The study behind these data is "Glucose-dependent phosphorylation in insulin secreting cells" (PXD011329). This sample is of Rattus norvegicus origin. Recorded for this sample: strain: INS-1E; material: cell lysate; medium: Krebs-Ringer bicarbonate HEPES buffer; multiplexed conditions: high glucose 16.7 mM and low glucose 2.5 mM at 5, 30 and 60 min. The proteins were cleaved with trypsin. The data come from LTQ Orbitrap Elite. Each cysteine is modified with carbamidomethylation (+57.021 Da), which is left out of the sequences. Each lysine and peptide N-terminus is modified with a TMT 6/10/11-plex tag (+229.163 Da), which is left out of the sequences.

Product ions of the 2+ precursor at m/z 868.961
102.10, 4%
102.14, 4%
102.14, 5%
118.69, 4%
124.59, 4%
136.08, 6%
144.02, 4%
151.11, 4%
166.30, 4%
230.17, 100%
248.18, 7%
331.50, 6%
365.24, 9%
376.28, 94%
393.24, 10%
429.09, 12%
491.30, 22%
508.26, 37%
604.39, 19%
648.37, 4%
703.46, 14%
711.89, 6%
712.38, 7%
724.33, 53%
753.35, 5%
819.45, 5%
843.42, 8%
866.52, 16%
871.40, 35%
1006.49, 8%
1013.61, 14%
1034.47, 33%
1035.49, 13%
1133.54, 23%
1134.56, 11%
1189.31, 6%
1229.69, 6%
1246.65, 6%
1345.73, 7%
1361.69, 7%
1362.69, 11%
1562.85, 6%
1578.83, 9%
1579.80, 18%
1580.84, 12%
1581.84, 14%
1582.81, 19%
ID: YDTDFYVLDK 99%
Formula: C76[13C]8H123N13[15N]2O24; Cleavages seen: 8 of 9; Precursor neutral mass: 1735.907 Da; Order not shown by the fragments: T3-D4
Explained peaks: 136.08: immonium Y, 230.17: intact tag, 365.24: a1, 376.28: y1, 393.24: b1, 491.30: y2, 508.26: b2, 604.39: y3, 703.46: y4, 724.33: b4, 866.52: y5, 871.40: b5, 1034.47: b6, 1133.54: b7